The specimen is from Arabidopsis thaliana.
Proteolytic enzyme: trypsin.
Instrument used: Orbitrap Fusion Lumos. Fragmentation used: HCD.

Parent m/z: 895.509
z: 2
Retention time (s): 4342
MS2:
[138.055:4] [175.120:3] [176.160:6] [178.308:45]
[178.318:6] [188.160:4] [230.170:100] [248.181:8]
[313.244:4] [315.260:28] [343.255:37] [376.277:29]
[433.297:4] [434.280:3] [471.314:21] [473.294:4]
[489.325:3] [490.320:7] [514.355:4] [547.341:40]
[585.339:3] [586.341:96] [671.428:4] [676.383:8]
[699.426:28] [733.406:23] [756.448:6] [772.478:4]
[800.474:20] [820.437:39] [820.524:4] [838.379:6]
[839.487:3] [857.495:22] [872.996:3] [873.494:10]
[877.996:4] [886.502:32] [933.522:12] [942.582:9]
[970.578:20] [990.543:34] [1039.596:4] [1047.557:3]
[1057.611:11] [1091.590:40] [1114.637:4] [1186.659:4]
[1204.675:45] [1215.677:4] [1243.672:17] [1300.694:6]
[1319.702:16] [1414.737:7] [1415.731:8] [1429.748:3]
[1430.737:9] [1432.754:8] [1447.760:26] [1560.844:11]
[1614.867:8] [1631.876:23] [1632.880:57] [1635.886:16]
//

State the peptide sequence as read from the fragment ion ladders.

The precursor ion at m/z 895.509 carries charge 2+, so its neutral mass is 1789.003 Da.

y ladder, read from the C-terminal end, beginning with water plus a proton (19.018):
y1 376.277: +357.259 = K(+229.16)
y2 490.320: +114.043 = N
y3 547.341: +57.021 = G
y4 676.383: +129.042 = E
y5 733.406: +57.023 = G
y6 820.437: +87.031 = S
y7 933.522: +113.085 = L/I
y8 990.543: +57.021 = G
y9 1091.590: +101.047 = T
y10 1204.675: +113.085 = L/I
y11 1319.702: +115.027 = D
y12 1447.760: +128.058 = Q
From: last y ion; to: whole peptide (MH+); difference: 342.25 = L/I with the terminal +229.16

b ladder (N-terminus first), start = proton (1.007):
b1 343.255: +342.248 = L/I with the terminal +229.16
b2 471.314: +128.059 = Q
b3 586.341: +115.027 = D
b4 699.426: +113.085 = L/I
b5 800.474: +101.048 = T
b6 857.495: +57.021 = G
b7 970.578: +113.083 = L/I
b8 1057.611: +87.033 = S
b9 1114.637: +57.026 = G
b10 1243.672: +129.035 = E
b11 1300.694: +57.022 = G
b12 1414.737: +114.043 = N
Between the last b ion and the whole peptide (MH+ - H2O): 357.26 = K(+229.16)

Sequence matched: (tmt)-IQDLTGLSGEGNK(tmt) (theoretical mass 1788.999 Da). The mass differences alone cannot distinguish L from I.

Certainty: 99%
Assigned peaks:
tag ion 230.17
a1 315.26
b1 343.26
y1 376.28
b2 471.31
y2-NH3 473.29
y2 490.32
y3 547.34
b3 586.34
a4 671.43
y4 676.38
b4 699.43
y5 733.41
a5 772.48
b5 800.47
y6 820.44
b6-H2O 839.49
b6 857.50
p-H2O++ 886.50
y7 933.52
a7 942.58
b7 970.58
y8 990.54
b8-H2O 1039.60
b8 1057.61
y9 1091.59
b9 1114.64
y10-H2O 1186.66
y10 1204.68
a10 1215.68
b10 1243.67
b11 1300.69
y11 1319.70
b12 1414.74
b12 13C 1415.73
y12-H2O 1429.75
y12-NH3 1430.74
y12 1447.76